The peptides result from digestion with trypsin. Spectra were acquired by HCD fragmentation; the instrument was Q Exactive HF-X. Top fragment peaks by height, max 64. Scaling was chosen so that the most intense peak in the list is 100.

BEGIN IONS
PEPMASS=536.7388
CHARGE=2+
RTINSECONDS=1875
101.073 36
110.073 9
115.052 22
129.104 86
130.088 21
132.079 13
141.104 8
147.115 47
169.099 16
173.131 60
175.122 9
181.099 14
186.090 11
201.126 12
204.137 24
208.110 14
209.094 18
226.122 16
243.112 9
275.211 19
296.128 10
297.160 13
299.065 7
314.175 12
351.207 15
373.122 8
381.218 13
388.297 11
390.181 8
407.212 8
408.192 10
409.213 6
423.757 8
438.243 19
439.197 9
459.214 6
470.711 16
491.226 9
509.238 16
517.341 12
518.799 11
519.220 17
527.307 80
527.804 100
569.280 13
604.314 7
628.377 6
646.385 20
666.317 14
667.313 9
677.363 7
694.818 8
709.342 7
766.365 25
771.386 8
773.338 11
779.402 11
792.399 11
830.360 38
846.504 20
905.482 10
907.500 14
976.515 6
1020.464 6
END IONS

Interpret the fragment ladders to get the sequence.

Precursor m/z 536.7388 at 2+ works out to 1071.463 Da neutral mass.

In the y series, reading runs from the C-terminus and begins at water plus a proton (19.018):
y1 147.115: +128.097 = K
y2 204.137: +57.022 = G
y3 351.207: +147.070 = F
y4 438.243: +87.036 = S
y5 569.280: +131.037 = M
y7 773.338: +204.058 = perhaps C + T, or G + M(+15.99) (order unknown)
y8 830.360: +57.022 = G
Last y ion to whole peptide (MH+): 242.11 = perhaps E + L/I, or N + Q (order unknown)

b series, N-terminal residue first, counted from a proton (1.007):
b 115.052: +114.045 = maybe N, or G + G
b 243.112: +128.060 = Q

These singly charged ions give only part of the sequence: [114.045]QG[204.058]MSFGK.

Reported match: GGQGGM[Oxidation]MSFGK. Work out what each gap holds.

Gap 114.045 -> GG (114.043)
Gap 204.058 -> GM[Oxidation] (204.057)
Calculated mass 1071.448 Da; observed 1071.463 Da.

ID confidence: strong
Peak annotations: 147.115 y1; 204.137 y2; 351.207 y3; 438.243 y4; 569.280 y5; 773.338 y7; 830.360 y8; 115.052 b2; 243.112 b3; 129.104 y1-H2O; 130.088 y1-NH3; 709.342 y7-CH4SO; 766.365 y8-CH4SO; 470.711 y9-H2O 2+; 101.073 Imm-Q